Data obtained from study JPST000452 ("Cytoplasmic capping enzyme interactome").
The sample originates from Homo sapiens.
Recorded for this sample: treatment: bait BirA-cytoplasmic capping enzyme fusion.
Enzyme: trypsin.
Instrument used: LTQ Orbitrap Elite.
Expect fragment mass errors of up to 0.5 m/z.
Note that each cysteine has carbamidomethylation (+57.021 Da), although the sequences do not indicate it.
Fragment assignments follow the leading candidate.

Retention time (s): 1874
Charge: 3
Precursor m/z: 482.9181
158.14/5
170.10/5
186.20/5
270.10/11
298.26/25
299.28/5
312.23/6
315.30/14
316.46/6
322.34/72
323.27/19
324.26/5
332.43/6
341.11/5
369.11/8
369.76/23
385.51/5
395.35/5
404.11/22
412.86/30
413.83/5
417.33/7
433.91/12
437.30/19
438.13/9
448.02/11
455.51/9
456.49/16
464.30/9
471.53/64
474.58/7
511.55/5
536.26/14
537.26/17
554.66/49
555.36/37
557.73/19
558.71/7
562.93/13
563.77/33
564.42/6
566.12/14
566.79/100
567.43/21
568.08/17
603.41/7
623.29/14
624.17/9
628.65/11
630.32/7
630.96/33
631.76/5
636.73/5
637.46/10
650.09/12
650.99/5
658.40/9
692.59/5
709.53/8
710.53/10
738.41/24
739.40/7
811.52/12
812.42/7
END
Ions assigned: 566.79: y10++; 322.34: y2; 563.77: b10++; 630.96: y11++; 412.86: b7++; 298.26: b2-NH3; 738.41: y6; 369.76: y6++; 437.30: y3; 456.49: b8++; 315.30: b2; 623.29: y5; 536.26: y4; 709.53: b6; 739.40: y6 13C; 312.23: y5++; 395.35: b3-NH3
Putative peptide: WKPPSLN(deam)SVDFR (confidence 95%)
Molecular formula: C67H99N17O19
Theoretical neutral mass: 1445.7303 Da
Mass error: +1.5 ppm
Explained intensity: 44%
Protein: mRNA-capping enzyme (RNGTT, O60942)
Protein positions: 459-470
Taxon: Homo sapiens
Precursor neutral mass: 1445.732 Da
Order taken from the database: P3-L6, F11-R12